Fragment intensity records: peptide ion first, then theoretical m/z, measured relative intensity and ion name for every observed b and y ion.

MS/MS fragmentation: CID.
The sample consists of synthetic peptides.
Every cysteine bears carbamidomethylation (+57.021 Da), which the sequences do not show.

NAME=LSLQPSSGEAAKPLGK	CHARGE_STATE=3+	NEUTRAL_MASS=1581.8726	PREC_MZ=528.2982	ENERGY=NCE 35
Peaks
- 159.113 | 0.1 y3 2+
- 201.123 | 6.3 b2
- 204.134 | 0.2 y2
- 307.205 | 0.2 y6 2+
- 314.207 | 2.4 b3
- 317.218 | 0.2 y3
- 342.724 | 0.9 y7 2+
- 407.245 | 0.7 y8 2+
- 414.271 | 3.1 y4
- 435.756 | 2.1 y9 2+
- 442.266 | 15.7 b4
- 479.272 | 2.9 y10 2+
- 522.788 | 1.6 y11 2+
- 539.319 | 0.5 b5
- 542.366 | 1.3 y5
- 571.314 | 100.0 y12 2+
- 585.312 | 0.7 b12 2+
- 613.403 | 1.3 y6
- 635.344 | 30.4 y13 2+
- 684.440 | 3.7 y7
- 690.380 | 1.2 b14 2+
- 691.886 | 63.8 y14 2+
- 713.383 | 0.9 b7
- 718.891 | 1.2 b15 2+
- 735.402 | 30.7 y15 2+
- 770.404 | 0.2 b8
- 813.483 | 0.6 y8
- 870.504 | 0.5 y9
- 899.447 | 0.5 b9
- 957.536 | 0.3 y10
- 970.484 | 0.1 b10
- 1041.521 | 0.1 b11
- 1044.568 | 0.1 y11
- 1141.621 | 0.9 y12
- 1169.616 | 0.1 b12
- 1266.669 | 0.1 b13
- 1269.680 | 0.1 y13

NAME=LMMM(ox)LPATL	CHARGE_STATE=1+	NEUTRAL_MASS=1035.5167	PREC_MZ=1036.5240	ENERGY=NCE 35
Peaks
- 376.172 | 1.8 b3
- 401.239 | 22.4 y4
- 514.324 | 14.1 y5
- 523.208 | 23.3 b4
- 636.292 | 92.7 b5
- 661.359 | 8.4 y6
- 733.345 | 6.2 b6
- 792.399 | 30.2 y7
- 804.382 | 26.6 b7
- 905.429 | 100.0 b8
- 923.440 | 4.6 y8

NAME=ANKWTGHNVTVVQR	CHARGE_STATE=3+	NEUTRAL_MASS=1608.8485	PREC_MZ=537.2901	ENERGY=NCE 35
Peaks
- 152.092 | 0.1 y2 2+
- 175.119 | 2.5 y1
- 186.087 | 6.1 b2
- 251.161 | 0.9 y4 2+
- 301.158 | 1.7 b5 2+
- 303.178 | 4.2 y2
- 314.182 | 4.5 b3
- 351.219 | 0.7 y6 2+
- 398.198 | 18.2 b7 2+
- 402.246 | 20.6 y3
- 408.240 | 3.9 y7 2+
- 455.220 | 27.1 b8 2+
- 476.770 | 12.9 y8 2+
- 500.262 | 9.3 b4
- 501.314 | 32.2 y4
- 504.754 | 64.5 b9 2+
- 505.281 | 64.5 y9 2+
- 555.804 | 25.0 y10 2+
- 601.309 | 3.8 b5
- 602.362 | 96.8 y5
- 604.812 | 12.5 b11 2+
- 648.844 | 100.0 y11 2+
- 654.346 | 3.5 b12 2+
- 658.331 | 3.2 b6
- 701.430 | 25.3 y6
- 712.891 | 39.3 y12 2+
- 718.376 | 3.4 b13 2+
- 769.913 | 2.7 y13 2+
- 795.390 | 6.2 b7
- 815.473 | 21.9 y7
- 909.433 | 1.2 b8
- 952.532 | 0.5 y8
- 1008.501 | 1.0 b9
- 1009.554 | 1.4 y9
- 1109.549 | 0.1 b10
- 1110.601 | 0.5 y10
- 1208.617 | 0.1 b11

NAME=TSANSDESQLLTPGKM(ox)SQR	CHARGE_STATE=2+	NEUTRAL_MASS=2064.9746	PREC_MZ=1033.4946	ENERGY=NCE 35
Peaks
- 303.178 | 0.4 y2
- 374.167 | 0.4 b4
- 390.210 | 2.7 y3
- 461.199 | 0.6 b5
- 537.245 | 3.4 y4
- 573.819 | 0.5 y10 2+
- 576.226 | 3.2 b6
- 637.848 | 0.8 y11 2+
- 665.340 | 1.7 y5
- 681.364 | 2.3 y12 2+
- 705.269 | 2.0 b7
- 722.361 | 2.2 y6
- 745.885 | 10.2 y13 2+
- 765.376 | 0.5 b15 2+
- 792.301 | 1.6 b8
- 803.399 | 1.5 y14 2+
- 819.414 | 100.0 y7
- 838.893 | 0.7 b16 2+
- 846.915 | 1.8 y15 2+
- 882.409 | 0.7 b17 2+
- 903.936 | 6.5 y16 2+
- 920.359 | 55.3 b9
- 920.462 | 55.3 y8
- 939.455 | 5.1 y17 2+
- 946.439 | 0.6 b18 2+
- 982.971 | 1.3 y18 2+
- 1146.527 | 22.0 b11
- 1146.630 | 22.0 y10
- 1247.575 | 13.2 b12
- 1274.688 | 4.4 y11
- 1361.721 | 8.5 y12
- 1490.763 | 6.8 y13
- 1605.790 | 1.2 y14
- 1692.822 | 0.9 y15
- 1763.812 | 0.4 b17
- 1891.870 | 2.0 b18

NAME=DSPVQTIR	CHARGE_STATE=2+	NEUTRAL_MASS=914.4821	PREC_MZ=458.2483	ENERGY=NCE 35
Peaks
- 175.119 | 4.4 y1
- 203.066 | 3.6 b2
- 259.158 | 0.1 y4 2+
- 288.203 | 2.8 y2
- 300.119 | 0.4 b3
- 357.219 | 100.0 y6 2+
- 389.251 | 6.2 y3
- 399.187 | 2.4 b4
- 400.735 | 1.7 y7 2+
- 517.309 | 9.5 y4
- 527.246 | 1.8 b5
- 616.378 | 2.0 y5
- 628.294 | 1.1 b6
- 713.430 | 11.5 y6
- 741.378 | 1.1 b7
- 800.462 | 0.1 y7